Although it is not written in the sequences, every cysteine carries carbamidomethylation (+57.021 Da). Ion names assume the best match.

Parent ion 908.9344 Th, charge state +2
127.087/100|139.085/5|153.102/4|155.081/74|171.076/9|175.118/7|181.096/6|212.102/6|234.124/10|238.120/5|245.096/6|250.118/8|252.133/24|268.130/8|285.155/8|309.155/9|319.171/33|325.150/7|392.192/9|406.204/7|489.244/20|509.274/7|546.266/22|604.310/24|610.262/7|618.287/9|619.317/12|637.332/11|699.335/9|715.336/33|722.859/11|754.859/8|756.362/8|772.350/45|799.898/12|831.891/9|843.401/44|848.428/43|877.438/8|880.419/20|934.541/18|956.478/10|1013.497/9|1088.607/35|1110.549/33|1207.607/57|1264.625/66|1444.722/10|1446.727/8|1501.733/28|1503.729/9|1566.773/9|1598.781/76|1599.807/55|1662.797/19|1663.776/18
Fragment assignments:
175.12,y1 +R
319.17,y3 +SG
618.29,y6 +P[Oxidation]GE
715.34,y7 +P
772.35,y8 +G
843.40,y9 +A
956.48,y10 +L
1013.50,y11 +G
1110.55,y12 +P
1207.61,y13 +P
604.31,y13^2
1264.63,y14 +G
754.86,y16^2 +PM[Oxidation]
1662.80,y18 +PG
831.89,y18^2
880.42,y19^2 +P
155.08,b2 +GP
252.13,b3 +P
309.16,b4 +G
406.20,b5 +P
610.26,b7 +M[Oxidation]G
1444.72,y16-CH4SO
722.86,y16-CH4SO^2
1501.73,y17-CH4SO
1598.78,y18-CH4SO
799.90,y18-CH4SO^2
848.43,y19-CH4SO^2
234.12,b3-H2O
489.24,b6-CH4SO
546.27,b7-CH4SO
127.09,a2
171.08,internal P[Oxidation]G
245.10,internal PM[Oxidation]
268.13,internal GPP[Oxidation]
325.15,internal GPP[Oxidation]G
Potential peptides:
* GPPGPM[Oxidation]GPPGLAGPP[Oxidation]GESGR: 0.50
* GPPGP[Oxidation]MGPPGLAGPP[Oxidation]GESGR: 0.10
* GPP[Oxidation]GPMGPPGLAGPP[Oxidation]GESGR: 0.10

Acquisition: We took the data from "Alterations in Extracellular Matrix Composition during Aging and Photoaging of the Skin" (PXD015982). Derived from Homo sapiens. The study examines how intrinsic aging and photoaging change the proteomic composition of the human dermal extracellular matrix. Skin from six donors in two groups (likely young and aged) was sampled at the hip, the inner arm (sun-protected) and the forearm (sun-exposed). Each sample was split into sequential cellular, soluble ECM and insoluble ECM fractions, which were analysed separately. The sample: material: skin, forearm (sun-exposed). The peptides come from proteins digested with trypsin. The instrument was LTQ Orbitrap Velos.